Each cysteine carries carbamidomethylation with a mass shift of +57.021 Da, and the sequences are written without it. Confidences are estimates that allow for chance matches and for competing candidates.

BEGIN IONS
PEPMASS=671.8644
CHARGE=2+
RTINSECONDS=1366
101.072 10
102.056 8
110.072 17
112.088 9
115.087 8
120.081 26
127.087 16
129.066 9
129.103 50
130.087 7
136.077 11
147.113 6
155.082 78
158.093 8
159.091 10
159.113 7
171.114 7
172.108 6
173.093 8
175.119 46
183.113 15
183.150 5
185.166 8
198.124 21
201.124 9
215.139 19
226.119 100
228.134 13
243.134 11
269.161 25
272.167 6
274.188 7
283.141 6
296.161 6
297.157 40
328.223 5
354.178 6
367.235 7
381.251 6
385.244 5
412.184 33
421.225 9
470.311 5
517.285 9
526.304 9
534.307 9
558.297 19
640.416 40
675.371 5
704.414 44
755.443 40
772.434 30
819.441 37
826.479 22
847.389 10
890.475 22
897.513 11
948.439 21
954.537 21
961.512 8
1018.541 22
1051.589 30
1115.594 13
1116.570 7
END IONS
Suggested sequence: GAVPGAAN(+0.98)GLIM(+15.99)VR
Chance of being right: 99%
PTMs: deamidation on N8 and oxidation on M12
Monoisotopic mass: 1341.7075 Da
Precursor error: +5.0 ppm
Observed mass: 1341.714 Da
Fragment assignments: y_1 (175.119), y_2 (274.188), y_3 (421.225), y_4 (534.307), y_6 (704.414), y_7 (819.441), y_8 (890.475), y_9 (961.512), y_10 (1018.541), y_11 (1115.594), y_11²⁺ (558.297), b_2 (129.066), b_3 (228.134), y_1-NH3 (158.093), y_4-CH4SO (470.311), y_4-NH3 (517.285), y_6-CH4SO (640.416), y_7-CH4SO (755.443), y_8-CH4SO (826.479), y_9-CH4SO (897.513), y_10-CH4SO (954.537), y_11-CH4SO (1051.589), a_2 (101.072), internal PGA (226.119), internal PGAA (297.157), internal PGAAN(+0.98) (412.184), imm(R-NH3) (112.088)

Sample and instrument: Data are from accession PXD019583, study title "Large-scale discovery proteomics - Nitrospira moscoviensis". The sample was prepared from Nitrospira moscoviensis. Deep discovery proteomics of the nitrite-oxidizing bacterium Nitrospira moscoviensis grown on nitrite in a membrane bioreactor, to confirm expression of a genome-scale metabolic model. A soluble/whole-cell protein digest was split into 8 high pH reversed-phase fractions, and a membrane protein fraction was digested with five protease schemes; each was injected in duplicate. Recorded for this sample: strain: M-1; genome: NZ_CP011801.1; material: cells; medium: NOB mineral salts medium with nitrite; setting: membrane bioreactor, steady state; extract: membrane protein fraction (DDM solubilised). For digestion, trypsin was used. Spectra were acquired on Q Exactive.